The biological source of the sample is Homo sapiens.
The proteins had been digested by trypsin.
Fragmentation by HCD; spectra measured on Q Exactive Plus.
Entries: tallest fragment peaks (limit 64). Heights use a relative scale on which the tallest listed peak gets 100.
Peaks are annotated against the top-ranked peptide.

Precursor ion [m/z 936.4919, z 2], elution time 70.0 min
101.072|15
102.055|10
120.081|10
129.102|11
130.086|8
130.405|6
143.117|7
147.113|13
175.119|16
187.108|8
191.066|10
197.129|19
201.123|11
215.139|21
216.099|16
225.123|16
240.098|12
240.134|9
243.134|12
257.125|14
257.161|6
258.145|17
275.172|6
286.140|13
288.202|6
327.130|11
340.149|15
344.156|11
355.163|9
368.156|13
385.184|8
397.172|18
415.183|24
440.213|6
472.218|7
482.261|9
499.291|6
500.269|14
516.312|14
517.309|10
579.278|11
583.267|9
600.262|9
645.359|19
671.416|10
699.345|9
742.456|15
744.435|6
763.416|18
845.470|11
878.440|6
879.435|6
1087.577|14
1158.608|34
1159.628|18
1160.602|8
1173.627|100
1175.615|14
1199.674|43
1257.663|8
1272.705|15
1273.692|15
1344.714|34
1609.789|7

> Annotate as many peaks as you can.
101.072 is imm Q, 102.055 is imm E, 120.081 is imm F, 175.119 is y1, 216.099 is b2, 288.202 is y2, 327.130 is b3-NH3, 344.156 is b3, 385.184 is internal QQQ, 472.218 is b4, 699.345 is b6, 763.416 is y6, 878.440 is y7, 1173.627 is y10, 1272.705 is y11

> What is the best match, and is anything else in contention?
SQQQQVPVVDFQAELR, probability 0.90

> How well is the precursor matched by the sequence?
Computed m/z 936.4841, giving +8.3 ppm error.

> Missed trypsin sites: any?
No missed sites.

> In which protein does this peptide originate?
SNRPN upstream reading frame protein (SNURF, Q9Y675), residues 45 to 60.

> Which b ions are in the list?
b2, b3, b4 and b6.